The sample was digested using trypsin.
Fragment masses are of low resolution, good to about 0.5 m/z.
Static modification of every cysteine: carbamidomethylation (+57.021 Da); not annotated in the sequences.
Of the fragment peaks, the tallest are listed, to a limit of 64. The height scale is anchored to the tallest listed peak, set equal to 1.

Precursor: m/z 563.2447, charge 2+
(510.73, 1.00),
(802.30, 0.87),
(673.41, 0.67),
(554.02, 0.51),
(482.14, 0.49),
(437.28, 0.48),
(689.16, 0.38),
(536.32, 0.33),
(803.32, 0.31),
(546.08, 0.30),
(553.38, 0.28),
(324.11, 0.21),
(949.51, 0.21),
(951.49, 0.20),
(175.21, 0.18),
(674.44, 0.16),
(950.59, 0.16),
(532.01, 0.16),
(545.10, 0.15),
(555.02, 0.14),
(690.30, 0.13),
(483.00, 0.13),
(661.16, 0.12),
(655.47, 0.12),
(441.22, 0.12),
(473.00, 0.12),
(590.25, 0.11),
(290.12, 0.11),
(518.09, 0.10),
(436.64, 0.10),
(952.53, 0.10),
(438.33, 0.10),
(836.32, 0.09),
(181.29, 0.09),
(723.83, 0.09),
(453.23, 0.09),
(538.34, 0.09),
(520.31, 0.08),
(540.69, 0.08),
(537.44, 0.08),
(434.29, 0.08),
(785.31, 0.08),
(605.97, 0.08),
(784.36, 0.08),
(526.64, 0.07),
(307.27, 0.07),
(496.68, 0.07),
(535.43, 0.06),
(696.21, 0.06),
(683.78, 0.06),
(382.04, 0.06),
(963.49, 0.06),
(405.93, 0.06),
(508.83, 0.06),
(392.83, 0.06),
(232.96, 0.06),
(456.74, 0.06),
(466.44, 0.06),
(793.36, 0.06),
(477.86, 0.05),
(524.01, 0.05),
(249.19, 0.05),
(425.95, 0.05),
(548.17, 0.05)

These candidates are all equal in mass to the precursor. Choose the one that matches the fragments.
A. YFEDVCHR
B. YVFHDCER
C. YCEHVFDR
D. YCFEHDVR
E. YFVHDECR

C: YCEHVFDR. The matched b and y ions number 4 for A, 4 for B, 13 for C, 7 for D and 4 for E.

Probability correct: 99%
Ions assigned:
175.21  y1
290.12  y2
437.28  y3
536.32  y4
673.41  y5
802.30  y6
482.14  y7++
324.11  b2
453.23  b3
590.25  b4
836.32  b6
951.49  b7
784.36  y6-H2O
785.31  y6-NH3
554.02  precursor-H2O++
438.33  y3 isotope
537.44  y4 isotope
674.44  y5 isotope
803.32  y6 isotope
952.53  b7 isotope